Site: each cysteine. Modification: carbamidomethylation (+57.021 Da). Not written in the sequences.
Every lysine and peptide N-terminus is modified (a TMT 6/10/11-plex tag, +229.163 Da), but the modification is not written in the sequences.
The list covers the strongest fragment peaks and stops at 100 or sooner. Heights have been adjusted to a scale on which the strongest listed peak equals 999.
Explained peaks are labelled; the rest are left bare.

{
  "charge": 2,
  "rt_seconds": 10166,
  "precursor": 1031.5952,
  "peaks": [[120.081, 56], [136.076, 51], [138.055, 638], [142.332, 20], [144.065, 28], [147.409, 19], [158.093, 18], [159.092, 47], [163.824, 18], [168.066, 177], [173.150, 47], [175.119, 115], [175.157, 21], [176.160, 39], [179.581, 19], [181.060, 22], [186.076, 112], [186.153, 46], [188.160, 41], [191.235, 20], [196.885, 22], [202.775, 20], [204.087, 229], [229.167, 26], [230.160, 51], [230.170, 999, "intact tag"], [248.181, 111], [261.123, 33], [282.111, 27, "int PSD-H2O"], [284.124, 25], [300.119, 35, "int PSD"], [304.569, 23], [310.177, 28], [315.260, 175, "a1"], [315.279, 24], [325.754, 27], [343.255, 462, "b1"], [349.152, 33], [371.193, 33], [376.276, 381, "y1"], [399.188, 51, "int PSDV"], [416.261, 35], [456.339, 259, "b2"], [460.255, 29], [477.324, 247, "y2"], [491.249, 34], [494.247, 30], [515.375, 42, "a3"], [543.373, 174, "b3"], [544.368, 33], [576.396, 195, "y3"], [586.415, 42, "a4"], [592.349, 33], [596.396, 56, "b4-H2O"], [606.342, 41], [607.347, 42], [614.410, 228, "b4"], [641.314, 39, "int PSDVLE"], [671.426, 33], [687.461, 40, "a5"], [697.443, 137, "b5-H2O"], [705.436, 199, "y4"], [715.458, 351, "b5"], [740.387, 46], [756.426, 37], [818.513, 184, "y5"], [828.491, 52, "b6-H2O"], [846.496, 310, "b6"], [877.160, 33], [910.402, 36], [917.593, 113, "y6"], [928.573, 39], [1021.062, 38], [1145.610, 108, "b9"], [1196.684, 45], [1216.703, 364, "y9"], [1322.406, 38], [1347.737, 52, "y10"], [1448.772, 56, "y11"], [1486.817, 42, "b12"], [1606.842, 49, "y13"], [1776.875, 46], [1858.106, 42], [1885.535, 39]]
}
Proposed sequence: LLSATMPSDVLEVTK
Match confidence: very high
Elemental formula: C86[13C]8H162N18[15N]2O28S | Calculated mass: 2061.1797 Da | Error: -1.9 ppm | Share of listed intensity explained: 65% | Cleavages seen: 12 of 14 | Protein: Eukaryotic initiation factor 4A-I (EIF4A1, P60842) | Residues: 211-225 | Observed mass: 2061.176 Da

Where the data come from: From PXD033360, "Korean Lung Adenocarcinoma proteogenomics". Material from Homo sapiens was analysed. The proteins had been digested by trypsin. Precursors were fragmented using HCD; instrument: Q Exactive.